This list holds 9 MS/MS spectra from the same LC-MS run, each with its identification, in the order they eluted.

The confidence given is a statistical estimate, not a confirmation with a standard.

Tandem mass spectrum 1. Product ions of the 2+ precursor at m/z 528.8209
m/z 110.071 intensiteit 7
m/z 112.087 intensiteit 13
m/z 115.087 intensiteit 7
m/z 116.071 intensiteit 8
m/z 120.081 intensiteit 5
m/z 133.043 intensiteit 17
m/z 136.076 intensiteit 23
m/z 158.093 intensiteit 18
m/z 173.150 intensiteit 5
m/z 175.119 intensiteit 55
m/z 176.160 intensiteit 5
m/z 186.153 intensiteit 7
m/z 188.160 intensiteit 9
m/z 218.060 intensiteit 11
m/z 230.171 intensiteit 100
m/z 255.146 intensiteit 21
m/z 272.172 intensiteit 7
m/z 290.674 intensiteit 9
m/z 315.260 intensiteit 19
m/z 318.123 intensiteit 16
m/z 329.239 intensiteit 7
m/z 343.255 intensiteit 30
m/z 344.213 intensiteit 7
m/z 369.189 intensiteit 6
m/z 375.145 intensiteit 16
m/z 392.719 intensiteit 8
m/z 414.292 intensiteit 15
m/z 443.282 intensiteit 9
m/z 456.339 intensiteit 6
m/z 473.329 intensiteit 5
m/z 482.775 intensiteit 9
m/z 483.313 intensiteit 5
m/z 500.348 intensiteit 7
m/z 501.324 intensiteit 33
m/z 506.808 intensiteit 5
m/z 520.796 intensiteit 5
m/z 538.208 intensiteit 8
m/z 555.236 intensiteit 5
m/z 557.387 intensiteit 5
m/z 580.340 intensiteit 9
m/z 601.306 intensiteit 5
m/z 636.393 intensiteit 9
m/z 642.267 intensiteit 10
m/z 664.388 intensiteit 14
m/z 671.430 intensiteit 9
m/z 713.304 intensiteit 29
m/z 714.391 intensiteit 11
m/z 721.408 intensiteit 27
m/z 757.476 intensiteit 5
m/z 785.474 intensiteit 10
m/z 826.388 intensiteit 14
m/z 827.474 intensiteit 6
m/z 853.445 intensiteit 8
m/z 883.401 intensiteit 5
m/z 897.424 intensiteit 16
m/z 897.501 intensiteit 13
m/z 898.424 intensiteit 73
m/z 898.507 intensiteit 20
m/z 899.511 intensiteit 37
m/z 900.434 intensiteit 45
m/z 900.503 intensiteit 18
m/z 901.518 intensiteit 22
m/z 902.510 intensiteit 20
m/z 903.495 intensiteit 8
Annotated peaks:
- y_1 +R, 175.119
- y_2 +P, 272.172
- y_5 +TNN, 601.306
- y_6 +I, 714.391
- b_1 +[TMT6plex]-L, 343.255
- b_2 +I, 456.339
- b_3 +T, 557.387
- b_4 +N, 671.430
- b_5 +N, 785.474
- y_1-NH3, 158.093
- y_2-NH3, 255.146
- y_3-NH3, 369.189
- a_1, 315.260
- a_5, 757.476
- immonium R-NH3, 112.087
- whole tag, 230.171
Proposed sequence: [TMT6plex]-LITNNPR (very high)
Modifications: a TMT 6/10/11-plex tag on the N-terminus
Share of listed intensity explained: 32%
Bonds covered: 6 of 6

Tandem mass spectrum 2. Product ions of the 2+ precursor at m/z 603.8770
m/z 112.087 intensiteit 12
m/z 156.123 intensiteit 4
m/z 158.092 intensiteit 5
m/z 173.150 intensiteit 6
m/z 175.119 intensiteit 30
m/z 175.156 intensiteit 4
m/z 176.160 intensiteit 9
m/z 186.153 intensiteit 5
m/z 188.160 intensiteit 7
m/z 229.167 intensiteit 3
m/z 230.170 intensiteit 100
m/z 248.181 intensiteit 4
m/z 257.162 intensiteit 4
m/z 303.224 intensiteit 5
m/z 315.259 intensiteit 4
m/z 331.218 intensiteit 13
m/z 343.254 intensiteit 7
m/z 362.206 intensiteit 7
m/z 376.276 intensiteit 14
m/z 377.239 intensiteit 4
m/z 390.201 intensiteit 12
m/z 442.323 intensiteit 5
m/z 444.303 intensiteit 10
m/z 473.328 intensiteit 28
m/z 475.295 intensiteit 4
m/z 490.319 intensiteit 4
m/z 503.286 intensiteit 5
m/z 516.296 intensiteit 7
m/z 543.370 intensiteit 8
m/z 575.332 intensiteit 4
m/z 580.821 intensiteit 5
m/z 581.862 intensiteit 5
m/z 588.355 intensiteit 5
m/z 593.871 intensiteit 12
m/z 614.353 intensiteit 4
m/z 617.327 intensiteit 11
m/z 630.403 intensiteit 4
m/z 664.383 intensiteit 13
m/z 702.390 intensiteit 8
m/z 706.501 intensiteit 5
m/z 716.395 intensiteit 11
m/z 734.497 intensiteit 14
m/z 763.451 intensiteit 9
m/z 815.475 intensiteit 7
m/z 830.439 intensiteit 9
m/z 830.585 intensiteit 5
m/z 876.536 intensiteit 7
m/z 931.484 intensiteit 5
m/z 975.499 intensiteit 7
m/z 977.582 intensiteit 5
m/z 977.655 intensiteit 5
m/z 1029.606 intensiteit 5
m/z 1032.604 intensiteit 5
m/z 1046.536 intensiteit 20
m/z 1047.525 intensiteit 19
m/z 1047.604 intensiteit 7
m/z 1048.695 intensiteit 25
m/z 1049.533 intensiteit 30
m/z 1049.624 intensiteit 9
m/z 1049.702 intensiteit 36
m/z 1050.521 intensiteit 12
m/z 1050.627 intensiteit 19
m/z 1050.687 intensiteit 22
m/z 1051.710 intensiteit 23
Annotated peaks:
- y_1 +K[TMT6plex], 376.276
- y_2 +N, 490.319
- y_4 +SS, 664.383
- y_5 +V, 763.451
- y_6 +L, 876.536
- b_1 +[TMT6plex]-T, 331.218
- b_2 +L, 444.303
- b_3 +V, 543.370
- b_4 +S, 630.403
- a_1, 303.224
- whole tag, 230.170
Proposed sequence: [TMT6plex]-TLVSSNK[TMT6plex] (high)
Modifications: a TMT 6/10/11-plex tag on the N-terminus and a TMT 6/10/11-plex tag on K7
Share of listed intensity explained: 26%
Bonds covered: 6 of 6
Organism: Synechococcus elongatus

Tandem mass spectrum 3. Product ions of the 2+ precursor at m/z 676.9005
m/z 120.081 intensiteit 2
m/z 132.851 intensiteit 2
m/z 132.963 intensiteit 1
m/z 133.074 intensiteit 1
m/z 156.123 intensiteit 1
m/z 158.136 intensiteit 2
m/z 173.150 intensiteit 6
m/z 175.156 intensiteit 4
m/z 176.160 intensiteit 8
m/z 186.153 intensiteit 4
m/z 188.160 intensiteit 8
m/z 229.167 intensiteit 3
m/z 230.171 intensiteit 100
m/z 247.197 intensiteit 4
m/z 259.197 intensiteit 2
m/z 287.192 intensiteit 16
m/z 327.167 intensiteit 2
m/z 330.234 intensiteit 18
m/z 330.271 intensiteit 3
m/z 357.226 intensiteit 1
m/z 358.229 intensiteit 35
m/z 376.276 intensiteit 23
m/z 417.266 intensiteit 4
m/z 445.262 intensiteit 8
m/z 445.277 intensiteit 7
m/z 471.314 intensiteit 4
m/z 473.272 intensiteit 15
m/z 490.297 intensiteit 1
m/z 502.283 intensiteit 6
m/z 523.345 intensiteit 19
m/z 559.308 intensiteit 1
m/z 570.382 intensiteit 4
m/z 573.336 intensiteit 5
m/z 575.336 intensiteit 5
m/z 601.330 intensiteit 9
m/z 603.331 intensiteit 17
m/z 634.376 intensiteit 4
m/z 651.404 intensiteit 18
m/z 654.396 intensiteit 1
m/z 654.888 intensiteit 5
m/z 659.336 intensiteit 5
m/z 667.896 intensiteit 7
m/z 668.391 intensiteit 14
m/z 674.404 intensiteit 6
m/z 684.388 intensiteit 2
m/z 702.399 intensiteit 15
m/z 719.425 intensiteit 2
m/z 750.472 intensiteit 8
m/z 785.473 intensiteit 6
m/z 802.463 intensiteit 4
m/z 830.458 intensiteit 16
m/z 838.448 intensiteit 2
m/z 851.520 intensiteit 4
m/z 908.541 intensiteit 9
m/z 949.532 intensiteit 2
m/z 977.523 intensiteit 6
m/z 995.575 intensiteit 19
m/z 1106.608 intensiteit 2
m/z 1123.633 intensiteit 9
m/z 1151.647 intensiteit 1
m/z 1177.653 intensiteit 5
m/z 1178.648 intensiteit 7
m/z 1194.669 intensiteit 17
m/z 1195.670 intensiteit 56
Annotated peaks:
- y_1 +K[TMT6plex], 376.276
- y_2 +F, 523.345
- y_3 +Q, 651.404
- y_4 +V, 750.472
- y_5 +T, 851.520
- y_6 +G, 908.541
- y_7 +S, 995.575
- b_1 +[TMT6plex]-Q, 358.229
- b_2 +S, 445.262
- b_3 +G, 502.283
- b_4 +T, 603.331
- b_5 +V, 702.399
- b_6 +Q, 830.458
- b_7 +F, 977.523
- y_3-NH3, 634.376
- b_5-H2O, 684.388
- a_1, 330.234
- a_2, 417.266
- a_4, 575.336
- a_5, 674.404
- a_6, 802.463
- a_7, 949.532
- parent-H2O(2+), 667.896
- parent-NH3(2+), 668.391
- immonium F, 120.081
- whole tag, 230.171
Proposed sequence: [TMT6plex]-QSGTVQFK[TMT6plex] (very high)
Modifications: a TMT 6/10/11-plex tag on the N-terminus and a TMT 6/10/11-plex tag on K8
Share of listed intensity explained: 61%
Bonds covered: 7 of 7
Organism: Synechococcus elongatus

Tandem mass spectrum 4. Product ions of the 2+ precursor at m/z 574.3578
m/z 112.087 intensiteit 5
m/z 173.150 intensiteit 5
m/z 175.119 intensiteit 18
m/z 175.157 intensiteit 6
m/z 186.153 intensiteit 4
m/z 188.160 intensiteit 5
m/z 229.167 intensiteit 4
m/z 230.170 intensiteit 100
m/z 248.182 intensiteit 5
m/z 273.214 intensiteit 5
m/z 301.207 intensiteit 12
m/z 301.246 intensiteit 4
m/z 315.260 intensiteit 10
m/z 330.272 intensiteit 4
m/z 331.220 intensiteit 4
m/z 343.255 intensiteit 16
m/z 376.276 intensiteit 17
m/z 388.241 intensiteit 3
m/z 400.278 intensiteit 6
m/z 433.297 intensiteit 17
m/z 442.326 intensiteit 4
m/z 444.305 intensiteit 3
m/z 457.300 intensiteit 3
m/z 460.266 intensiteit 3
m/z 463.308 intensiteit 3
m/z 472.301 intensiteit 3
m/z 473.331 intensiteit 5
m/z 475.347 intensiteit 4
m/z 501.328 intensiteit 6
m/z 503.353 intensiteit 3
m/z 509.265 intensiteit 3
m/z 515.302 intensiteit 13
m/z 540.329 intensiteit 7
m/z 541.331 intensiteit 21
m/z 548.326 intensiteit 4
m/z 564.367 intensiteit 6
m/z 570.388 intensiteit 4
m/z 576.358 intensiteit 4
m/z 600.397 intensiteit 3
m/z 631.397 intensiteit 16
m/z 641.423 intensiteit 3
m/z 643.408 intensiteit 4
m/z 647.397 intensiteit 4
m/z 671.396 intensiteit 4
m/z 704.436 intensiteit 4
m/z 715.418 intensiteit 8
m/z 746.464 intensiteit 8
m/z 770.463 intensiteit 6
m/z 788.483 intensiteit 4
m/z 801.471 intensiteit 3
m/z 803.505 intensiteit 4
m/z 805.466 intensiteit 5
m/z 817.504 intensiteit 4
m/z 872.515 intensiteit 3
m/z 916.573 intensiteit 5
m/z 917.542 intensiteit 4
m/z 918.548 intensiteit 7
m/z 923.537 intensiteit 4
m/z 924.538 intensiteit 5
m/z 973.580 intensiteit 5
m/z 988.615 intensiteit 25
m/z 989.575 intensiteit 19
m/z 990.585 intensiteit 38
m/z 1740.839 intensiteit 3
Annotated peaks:
- y_1 +K[TMT6plex], 376.276
- y_2 +G, 433.297
- y_3 +D, 548.326
- y_4 +V, 647.397
- y_6 +GL, 817.504
- b_1 +[TMT6plex]-T, 331.220
- b_2 +G, 388.241
- b_3 +L, 501.328
- b_4 +V, 600.397
- b_5 +D, 715.418
- a_3, 473.331
- whole tag, 230.170
Proposed sequence: [TMT6plex]-TGLVDGK[TMT6plex] (high)
Modifications: a TMT 6/10/11-plex tag on the N-terminus and a TMT 6/10/11-plex tag on K7
Share of listed intensity explained: 32%
Bonds covered: 6 of 6

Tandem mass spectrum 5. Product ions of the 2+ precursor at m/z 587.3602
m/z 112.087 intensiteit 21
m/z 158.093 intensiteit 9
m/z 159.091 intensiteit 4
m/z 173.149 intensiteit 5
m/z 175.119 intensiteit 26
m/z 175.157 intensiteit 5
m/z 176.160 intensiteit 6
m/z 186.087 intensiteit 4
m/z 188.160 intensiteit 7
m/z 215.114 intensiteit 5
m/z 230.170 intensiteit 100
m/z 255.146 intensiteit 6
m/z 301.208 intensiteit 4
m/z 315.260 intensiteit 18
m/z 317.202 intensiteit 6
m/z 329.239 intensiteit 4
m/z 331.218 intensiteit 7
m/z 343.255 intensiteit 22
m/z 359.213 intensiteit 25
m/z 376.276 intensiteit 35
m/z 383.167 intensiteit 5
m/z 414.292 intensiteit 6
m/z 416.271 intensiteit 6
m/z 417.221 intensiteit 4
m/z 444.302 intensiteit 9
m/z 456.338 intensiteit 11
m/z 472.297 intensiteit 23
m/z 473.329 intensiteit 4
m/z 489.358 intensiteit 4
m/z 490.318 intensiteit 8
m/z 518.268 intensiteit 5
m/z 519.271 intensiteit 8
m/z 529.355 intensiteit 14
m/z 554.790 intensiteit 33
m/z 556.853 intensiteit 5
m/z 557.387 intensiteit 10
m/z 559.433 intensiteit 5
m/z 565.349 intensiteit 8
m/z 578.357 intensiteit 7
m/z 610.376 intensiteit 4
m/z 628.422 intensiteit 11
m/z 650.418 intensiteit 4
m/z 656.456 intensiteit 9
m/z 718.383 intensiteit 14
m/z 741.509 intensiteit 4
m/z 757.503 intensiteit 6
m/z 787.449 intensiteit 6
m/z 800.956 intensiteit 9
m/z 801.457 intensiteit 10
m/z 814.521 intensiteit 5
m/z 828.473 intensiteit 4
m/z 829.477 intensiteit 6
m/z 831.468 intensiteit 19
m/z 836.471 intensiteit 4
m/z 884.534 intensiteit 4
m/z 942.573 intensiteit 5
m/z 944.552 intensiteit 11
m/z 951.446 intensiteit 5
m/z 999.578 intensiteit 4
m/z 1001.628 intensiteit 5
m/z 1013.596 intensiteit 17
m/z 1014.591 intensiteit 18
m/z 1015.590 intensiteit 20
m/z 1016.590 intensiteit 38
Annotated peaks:
- y_1 +R, 175.119
- y_4 +GQG, 417.221
- y_5 +T, 518.268
- y_7 +TV, 718.383
- y_8 +I, 831.468
- b_1 +[TMT6plex]-L, 343.255
- b_2 +I, 456.338
- b_3 +T, 557.387
- b_4 +V, 656.456
- b_5 +T, 757.503
- b_6 +G, 814.521
- y_1-NH3, 158.093
- y_2-NH3, 215.114
- a_1, 315.260
- parent-H2O(2+), 578.357
- immonium R-NH3, 112.087
- whole tag, 230.170
Proposed sequence: [TMT6plex]-LITVTGQGR (very high)
Modifications: a TMT 6/10/11-plex tag on the N-terminus
Share of listed intensity explained: 40%
Bonds covered: 7 of 8
Organism: Synechococcus elongatus

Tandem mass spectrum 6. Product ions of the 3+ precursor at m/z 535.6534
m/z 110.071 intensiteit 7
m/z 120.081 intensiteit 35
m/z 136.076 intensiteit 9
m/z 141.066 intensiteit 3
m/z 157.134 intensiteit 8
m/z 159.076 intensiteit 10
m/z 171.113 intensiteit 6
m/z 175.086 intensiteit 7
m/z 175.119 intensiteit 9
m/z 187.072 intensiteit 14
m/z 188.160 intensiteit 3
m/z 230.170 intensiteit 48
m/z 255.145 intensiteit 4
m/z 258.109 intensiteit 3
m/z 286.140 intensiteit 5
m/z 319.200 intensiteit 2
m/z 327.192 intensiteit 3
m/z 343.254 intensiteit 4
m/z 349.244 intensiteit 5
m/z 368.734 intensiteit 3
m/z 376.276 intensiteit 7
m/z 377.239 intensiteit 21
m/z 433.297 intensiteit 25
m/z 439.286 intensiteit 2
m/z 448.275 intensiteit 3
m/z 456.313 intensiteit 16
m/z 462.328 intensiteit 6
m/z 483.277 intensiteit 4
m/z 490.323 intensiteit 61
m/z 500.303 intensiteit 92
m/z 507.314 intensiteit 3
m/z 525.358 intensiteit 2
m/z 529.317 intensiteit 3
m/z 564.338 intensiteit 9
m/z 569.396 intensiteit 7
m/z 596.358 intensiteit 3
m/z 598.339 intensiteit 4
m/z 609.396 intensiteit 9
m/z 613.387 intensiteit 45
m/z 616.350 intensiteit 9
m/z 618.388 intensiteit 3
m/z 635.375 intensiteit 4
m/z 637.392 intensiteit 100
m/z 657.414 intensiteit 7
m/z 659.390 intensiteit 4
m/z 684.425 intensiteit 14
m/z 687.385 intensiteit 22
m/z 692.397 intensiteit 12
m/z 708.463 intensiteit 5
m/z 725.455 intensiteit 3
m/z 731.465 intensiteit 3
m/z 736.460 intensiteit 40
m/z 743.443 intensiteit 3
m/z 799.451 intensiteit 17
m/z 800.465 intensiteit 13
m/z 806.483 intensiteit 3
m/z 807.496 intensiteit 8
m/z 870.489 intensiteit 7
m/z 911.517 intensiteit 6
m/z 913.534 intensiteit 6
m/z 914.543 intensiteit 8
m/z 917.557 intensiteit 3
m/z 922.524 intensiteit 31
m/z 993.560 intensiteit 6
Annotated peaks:
- y_1 +K[TMT6plex], 376.276
- y_2 +G, 433.297
- y_3 +M, 564.338
- y_4 +A, 635.375
- y_5 +G, 692.397
- b_3 +[TMT6plex]-GEL, 529.317
- b_4 +S, 616.350
- b_5 +A, 687.385
- b_6 +I, 800.465
- b_4-H2O, 598.339
- a_5, 659.390
- whole tag, 230.170
Proposed sequence: [TMT6plex]-GELSAILGAMGK[TMT6plex] (high)
Modifications: a TMT 6/10/11-plex tag on the N-terminus and a TMT 6/10/11-plex tag on K12
Share of listed intensity explained: 19%
Bonds covered: 9 of 11
Organism: Synechococcus elongatus

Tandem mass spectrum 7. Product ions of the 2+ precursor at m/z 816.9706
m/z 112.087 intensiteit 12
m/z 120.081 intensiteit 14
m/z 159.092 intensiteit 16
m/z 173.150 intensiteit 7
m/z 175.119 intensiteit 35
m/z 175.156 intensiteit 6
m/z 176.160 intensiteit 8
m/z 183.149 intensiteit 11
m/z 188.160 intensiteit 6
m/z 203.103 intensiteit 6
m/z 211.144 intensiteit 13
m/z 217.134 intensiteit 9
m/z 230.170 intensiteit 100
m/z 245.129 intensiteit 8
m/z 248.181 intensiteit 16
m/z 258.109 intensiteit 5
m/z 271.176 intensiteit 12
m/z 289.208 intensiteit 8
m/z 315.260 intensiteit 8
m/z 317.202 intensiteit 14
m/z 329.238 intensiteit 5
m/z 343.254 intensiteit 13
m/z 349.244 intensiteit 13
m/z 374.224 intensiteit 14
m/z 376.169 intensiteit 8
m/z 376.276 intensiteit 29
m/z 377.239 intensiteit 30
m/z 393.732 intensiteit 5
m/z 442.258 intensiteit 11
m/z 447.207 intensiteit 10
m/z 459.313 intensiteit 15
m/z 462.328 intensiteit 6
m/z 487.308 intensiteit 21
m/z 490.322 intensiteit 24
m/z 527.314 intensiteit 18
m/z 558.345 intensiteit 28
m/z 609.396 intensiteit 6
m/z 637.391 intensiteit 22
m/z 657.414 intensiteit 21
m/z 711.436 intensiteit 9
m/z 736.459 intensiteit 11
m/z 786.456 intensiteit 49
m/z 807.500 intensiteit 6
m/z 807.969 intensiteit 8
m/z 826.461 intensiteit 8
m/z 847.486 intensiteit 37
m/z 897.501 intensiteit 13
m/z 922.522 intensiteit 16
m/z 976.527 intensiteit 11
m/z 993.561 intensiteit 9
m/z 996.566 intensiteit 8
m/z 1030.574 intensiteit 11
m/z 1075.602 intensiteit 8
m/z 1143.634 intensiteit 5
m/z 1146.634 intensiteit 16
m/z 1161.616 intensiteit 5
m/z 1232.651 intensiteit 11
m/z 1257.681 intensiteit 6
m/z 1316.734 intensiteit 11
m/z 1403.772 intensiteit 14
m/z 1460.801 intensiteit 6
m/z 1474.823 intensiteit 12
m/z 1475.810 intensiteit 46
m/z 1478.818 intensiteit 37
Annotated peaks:
- y_1 +R, 175.119
- y_7, 847.486
- y_8 +E, 976.527
- y_9 +V, 1075.602
- y_10 +A, 1146.634
- y_12 +GL, 1316.734
- b_1 +[TMT6plex]-S, 317.202
- b_2 +G, 374.224
- b_3 +L, 487.308
- b_4 +A, 558.345
- b_5 +V, 657.414
- b_6 +E, 786.456
- b_8 +PF, 1030.574
- b_9 +M, 1161.616
- b_10 +A, 1232.651
- y_2-NH3, 271.176
- a_1, 289.208
- a_3, 459.313
- parent-H2O(2+), 807.969
- int(PFM), 376.169
- int(PFMA), 447.207
- immonium R-NH3, 112.087
- immonium F, 120.081
- whole tag, 230.170
Proposed sequence: [TMT6plex]-SGLAVEPFMAILR (very high)
Modifications: a TMT 6/10/11-plex tag on the N-terminus
Share of listed intensity explained: 49%
Bonds covered: 10 of 12

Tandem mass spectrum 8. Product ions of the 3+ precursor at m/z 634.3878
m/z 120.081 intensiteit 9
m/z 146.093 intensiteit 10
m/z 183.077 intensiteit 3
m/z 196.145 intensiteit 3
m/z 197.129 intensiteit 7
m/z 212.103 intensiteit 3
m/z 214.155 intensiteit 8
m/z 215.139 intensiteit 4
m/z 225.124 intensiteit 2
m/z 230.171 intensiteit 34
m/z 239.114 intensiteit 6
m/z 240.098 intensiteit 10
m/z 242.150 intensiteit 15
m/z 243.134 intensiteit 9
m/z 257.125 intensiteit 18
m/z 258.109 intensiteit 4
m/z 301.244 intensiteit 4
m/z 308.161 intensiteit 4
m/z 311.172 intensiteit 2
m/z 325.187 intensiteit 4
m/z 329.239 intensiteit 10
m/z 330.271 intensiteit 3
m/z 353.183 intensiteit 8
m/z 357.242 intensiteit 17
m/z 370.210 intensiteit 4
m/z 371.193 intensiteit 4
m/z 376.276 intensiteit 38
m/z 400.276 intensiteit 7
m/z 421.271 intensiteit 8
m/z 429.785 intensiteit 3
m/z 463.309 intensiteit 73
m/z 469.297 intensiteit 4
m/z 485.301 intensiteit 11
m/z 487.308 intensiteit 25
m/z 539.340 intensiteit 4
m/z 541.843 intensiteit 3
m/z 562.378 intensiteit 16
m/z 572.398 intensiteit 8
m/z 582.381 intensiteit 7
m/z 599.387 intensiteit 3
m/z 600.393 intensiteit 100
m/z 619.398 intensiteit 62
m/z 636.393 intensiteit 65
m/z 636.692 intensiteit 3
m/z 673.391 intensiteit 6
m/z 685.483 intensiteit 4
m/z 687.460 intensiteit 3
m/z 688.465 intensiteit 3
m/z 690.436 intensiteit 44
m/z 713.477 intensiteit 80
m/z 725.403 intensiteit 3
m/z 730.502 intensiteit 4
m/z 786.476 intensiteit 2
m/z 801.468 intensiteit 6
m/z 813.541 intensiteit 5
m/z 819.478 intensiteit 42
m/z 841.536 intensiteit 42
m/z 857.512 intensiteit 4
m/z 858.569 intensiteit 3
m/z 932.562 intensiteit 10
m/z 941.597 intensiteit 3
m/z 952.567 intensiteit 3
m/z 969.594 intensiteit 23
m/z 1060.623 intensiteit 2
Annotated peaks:
- y_1 +K[TMT6plex], 376.276
- y_2 +S, 463.309
- y_3 +V, 562.378
- y_4 +G, 619.398
- y_5 +A, 690.436
- y_6 +E, 819.478
- y_7 +I, 932.562
- y_8 +Q, 1060.623
- b_1 +[TMT6plex]-V, 329.239
- b_2 +A, 400.276
- b_3 +S, 487.308
- b_4 +L, 600.393
- b_5 +L, 713.477
- b_6 +Q, 841.536
- b_7 +Q, 969.594
- y_6-H2O, 801.468
- b_3-H2O, 469.297
- b_4-H2O, 582.381
- b_7-NH3, 952.567
- a_1, 301.244
- a_4, 572.398
- a_5, 685.483
- a_6, 813.541
- a_7, 941.597
- int(LQ-CO), 214.155
- int(IE-CO), 215.139
- int(IE-H2O), 225.124
- int(EAG-H2O), 240.098
- int(LQ), 242.150
- int(IE), 243.134
- int(QQ), 257.125
- int(EAG), 258.109
- int(QIE-H2O), 353.183
- int(LQQ), 370.210
- int(QIE), 371.193
- whole tag, 230.171
Proposed sequence: [TMT6plex]-VASLLQQIEAGVSK[TMT6plex] (very high)
Modifications: a TMT 6/10/11-plex tag on the N-terminus and a TMT 6/10/11-plex tag on K14
Share of listed intensity explained: 79%
Bonds covered: 13 of 13

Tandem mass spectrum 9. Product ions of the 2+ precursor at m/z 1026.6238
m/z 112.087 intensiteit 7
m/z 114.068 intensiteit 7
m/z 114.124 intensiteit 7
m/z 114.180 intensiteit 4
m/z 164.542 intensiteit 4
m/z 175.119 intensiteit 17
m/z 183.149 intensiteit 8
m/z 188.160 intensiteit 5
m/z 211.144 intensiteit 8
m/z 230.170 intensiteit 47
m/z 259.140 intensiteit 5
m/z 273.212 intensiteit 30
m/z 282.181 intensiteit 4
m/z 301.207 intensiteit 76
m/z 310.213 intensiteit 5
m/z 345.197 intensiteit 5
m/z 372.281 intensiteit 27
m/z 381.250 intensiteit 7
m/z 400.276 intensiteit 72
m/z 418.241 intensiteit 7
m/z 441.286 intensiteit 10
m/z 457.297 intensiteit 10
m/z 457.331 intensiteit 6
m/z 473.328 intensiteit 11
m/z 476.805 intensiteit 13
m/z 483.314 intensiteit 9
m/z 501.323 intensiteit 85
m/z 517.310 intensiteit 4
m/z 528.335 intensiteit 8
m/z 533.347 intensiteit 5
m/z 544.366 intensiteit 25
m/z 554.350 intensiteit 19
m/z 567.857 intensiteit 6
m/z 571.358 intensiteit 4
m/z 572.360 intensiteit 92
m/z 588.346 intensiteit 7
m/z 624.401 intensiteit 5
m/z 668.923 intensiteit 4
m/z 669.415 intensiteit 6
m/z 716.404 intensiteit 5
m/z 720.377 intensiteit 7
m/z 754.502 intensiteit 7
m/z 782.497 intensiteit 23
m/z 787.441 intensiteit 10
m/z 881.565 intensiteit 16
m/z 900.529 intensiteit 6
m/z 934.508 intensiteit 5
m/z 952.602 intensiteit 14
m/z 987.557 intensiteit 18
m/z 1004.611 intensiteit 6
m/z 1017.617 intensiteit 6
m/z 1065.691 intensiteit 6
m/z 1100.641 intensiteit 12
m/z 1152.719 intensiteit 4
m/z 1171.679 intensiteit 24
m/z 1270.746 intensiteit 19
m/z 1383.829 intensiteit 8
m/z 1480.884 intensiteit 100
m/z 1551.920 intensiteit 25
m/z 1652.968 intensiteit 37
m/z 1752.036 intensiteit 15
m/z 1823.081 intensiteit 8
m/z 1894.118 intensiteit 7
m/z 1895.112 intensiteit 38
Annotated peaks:
- y_1 +R, 175.119
- y_4 +AAT, 418.241
- y_5 +V, 517.310
- y_6 +A, 588.346
- y_7 +Q, 716.404
- y_8 +A, 787.441
- y_9 +L, 900.529
- y_10 +S, 987.557
- y_11 +L, 1100.641
- y_12 +A, 1171.679
- y_13 +V, 1270.746
- y_14 +I, 1383.829
- y_15 +P, 1480.884
- y_16 +A, 1551.920
- y_17 +T, 1652.968
- y_18 +V, 1752.036
- b_1 +[TMT6plex]-A, 301.207
- b_2 +V, 400.276
- b_3 +T, 501.323
- b_4 +A, 572.360
- b_5 +P, 669.415
- b_6 +I, 782.497
- b_7 +V, 881.565
- b_8 +A, 952.602
- b_9 +L, 1065.691
- b_10 +S, 1152.719
- y_2-NH3, 259.140
- b_3-H2O, 483.314
- b_4-H2O, 554.350
- a_1, 273.212
- a_2, 372.281
- a_3, 473.328
- a_4, 544.366
- a_6, 754.502
- parent-H2O(2+), 1017.617
- int(PI-CO), 183.149
- int(PI), 211.144
- int(API), 282.181
- int(PIV), 310.213
- int(APIV), 381.250
- immonium R-NH3, 112.087
- whole tag, 230.170
Proposed sequence: [TMT6plex]-AVTAPIVALSLAQAVAATR (very high)
Modifications: a TMT 6/10/11-plex tag on the N-terminus
Share of listed intensity explained: 84%
Bonds covered: 16 of 18
Organism: Synechococcus elongatus

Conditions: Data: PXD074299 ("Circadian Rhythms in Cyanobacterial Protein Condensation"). Sample: Synechococcus elongatus PCC 7942 = FACHB-805. Sample conditions: strain: PCC 7942; time: dusk; extract: insoluble pellet fraction. Digestion enzyme: trypsin. The instrument was Orbitrap Fusion Lumos, and the fragmentation method was HCD.